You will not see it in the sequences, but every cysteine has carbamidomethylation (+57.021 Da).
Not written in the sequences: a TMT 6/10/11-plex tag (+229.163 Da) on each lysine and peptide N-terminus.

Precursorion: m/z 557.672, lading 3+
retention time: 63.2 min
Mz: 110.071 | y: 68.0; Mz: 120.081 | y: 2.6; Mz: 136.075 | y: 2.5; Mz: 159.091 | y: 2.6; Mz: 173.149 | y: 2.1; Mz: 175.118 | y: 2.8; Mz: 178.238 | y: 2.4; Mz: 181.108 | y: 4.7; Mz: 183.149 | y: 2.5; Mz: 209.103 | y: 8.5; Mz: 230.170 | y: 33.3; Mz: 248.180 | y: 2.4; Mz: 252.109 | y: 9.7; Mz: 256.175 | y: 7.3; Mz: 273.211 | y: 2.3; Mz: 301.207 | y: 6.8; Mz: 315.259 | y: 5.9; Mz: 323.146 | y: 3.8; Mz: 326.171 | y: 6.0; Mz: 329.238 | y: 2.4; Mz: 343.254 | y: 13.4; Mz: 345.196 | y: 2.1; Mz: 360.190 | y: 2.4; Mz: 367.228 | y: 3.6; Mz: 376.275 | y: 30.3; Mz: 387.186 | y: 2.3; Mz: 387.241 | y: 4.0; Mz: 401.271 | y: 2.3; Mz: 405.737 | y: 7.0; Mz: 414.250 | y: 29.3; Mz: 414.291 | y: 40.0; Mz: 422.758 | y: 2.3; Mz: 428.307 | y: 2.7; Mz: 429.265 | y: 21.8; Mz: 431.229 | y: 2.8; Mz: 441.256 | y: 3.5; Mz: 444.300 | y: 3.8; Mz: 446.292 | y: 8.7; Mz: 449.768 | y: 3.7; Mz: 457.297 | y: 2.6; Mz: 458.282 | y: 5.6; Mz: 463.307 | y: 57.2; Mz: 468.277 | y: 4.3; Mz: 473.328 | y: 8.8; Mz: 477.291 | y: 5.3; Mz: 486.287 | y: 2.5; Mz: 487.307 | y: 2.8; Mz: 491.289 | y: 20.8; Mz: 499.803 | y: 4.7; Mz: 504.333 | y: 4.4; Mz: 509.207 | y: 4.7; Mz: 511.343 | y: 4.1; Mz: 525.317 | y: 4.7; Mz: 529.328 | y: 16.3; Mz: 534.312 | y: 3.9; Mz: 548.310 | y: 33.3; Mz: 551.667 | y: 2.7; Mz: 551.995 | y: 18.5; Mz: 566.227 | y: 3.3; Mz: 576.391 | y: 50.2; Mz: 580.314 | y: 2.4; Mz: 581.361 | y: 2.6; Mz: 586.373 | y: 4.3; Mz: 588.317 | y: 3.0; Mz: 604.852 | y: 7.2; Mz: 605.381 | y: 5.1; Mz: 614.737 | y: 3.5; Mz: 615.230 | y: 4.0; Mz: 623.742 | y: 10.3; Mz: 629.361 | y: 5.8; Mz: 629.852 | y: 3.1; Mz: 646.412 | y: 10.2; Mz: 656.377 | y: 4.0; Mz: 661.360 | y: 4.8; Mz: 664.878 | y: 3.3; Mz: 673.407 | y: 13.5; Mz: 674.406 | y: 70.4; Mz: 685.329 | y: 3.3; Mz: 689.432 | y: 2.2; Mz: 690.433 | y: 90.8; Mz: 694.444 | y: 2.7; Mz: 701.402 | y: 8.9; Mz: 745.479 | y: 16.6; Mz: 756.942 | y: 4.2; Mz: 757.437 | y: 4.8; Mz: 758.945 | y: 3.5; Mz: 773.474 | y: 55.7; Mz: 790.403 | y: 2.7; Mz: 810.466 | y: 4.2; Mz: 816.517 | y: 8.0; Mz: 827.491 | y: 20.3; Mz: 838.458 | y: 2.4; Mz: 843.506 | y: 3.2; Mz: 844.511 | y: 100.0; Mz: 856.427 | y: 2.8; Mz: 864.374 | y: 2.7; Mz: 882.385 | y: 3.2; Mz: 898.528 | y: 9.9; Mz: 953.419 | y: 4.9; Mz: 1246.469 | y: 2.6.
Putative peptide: IAPYVAHNLSK
Estimated confidence: 0.99
PTMs: only the fixed ones; Chemical formula: C72[13C]8H129N17[15N]2O19; Explained intensity: 76%; Bonds covered: 10 of 10; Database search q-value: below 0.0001; Protein match: pyruvate carboxylase (PC, A0ABI8ASF2); Protein's organism: Felis catus
Fragment ions: H immonium = 110.071, Y immonium = 136.075, AH-CO internal = 181.108, AH internal = 209.103, intact tag = 230.170, HN internal = 252.109, a1 = 315.259, AHN internal = 323.146, b1 = 343.254, PYV internal = 360.190, y1 = 376.275, y5-NH3 2+ = 405.737, y5 2+ = 414.250, b2 = 414.291, APYV internal = 431.229, y6-NH3 2+ = 441.256, y6 2+ = 449.768, y2 = 463.307, b7 2+ = 491.289, b3 = 511.343, b8 2+ = 548.310, p-H2O 3+ = 551.667, p-NH3 3+ = 551.995, y3 = 576.391, b9 2+ = 604.852, y9 2+ = 629.361, a4 = 646.412, y10 2+ = 664.878, y4-NH3 = 673.407, b4 = 674.406, y4 = 690.433, a5 = 745.479, b5 = 773.474, y5-NH3 = 810.466, a6 = 816.517, y5 = 827.491, b6 = 844.511, y6 = 898.528

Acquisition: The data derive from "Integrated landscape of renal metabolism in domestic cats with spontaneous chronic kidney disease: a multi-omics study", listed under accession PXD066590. The sample was obtained from Felis catus. Sample conditions: material: kidney cortex. The proteins were cleaved with trypsin. MS/MS acquired on Orbitrap Fusion Lumos.